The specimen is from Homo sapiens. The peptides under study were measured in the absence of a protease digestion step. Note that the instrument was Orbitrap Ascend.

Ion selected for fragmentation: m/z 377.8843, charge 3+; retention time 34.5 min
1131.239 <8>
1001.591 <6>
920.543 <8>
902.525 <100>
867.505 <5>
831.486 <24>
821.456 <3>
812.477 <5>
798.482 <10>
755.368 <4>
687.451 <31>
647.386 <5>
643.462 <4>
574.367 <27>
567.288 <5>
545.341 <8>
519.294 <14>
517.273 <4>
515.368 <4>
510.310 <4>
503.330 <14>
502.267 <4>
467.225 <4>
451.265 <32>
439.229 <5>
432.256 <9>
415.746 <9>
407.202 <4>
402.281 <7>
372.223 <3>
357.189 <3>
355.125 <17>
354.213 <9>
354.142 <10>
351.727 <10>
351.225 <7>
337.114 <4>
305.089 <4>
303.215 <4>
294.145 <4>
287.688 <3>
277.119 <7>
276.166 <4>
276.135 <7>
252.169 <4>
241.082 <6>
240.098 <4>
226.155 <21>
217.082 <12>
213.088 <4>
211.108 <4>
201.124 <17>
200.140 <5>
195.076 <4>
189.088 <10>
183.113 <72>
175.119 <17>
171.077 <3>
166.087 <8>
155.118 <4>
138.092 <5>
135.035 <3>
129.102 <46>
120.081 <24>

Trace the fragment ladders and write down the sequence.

Since the precursor at m/z 377.8843 has charge 3+, its neutral mass is 1130.631 Da.

y ions in order from the C-terminus, measured from water plus a proton (19.018):
y1 175.119: +156.101 = R
y2 303.215: +128.096 = K
y3 402.281: +99.066 = V
y4 503.330: +101.049 = T
y5 574.367: +71.037 = A
y6 687.451: +113.084 = L/I
Last y ion to whole peptide (MH+): 444.19 = a gap (residues unknown)

The steps fix {444.19}LATVKR, where a mass stands for residues that they leave open. L is written for L/I.

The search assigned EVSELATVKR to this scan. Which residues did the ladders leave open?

The gap of 444.19 is EVSE, calculated 444.186.
The peptide's calculated mass is 1130.630 Da.

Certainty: 99%
What each peak is: y(1) = 175.119; a(2) = 201.124; b(2)-H2O = 211.108; y(4) 2+ = 252.169; y(5) 2+ = 287.688; y(2) = 303.215; y(3) = 402.281; y(4) = 503.330; y(5) = 574.367; y(6) = 687.451; y(7)-H2O = 798.482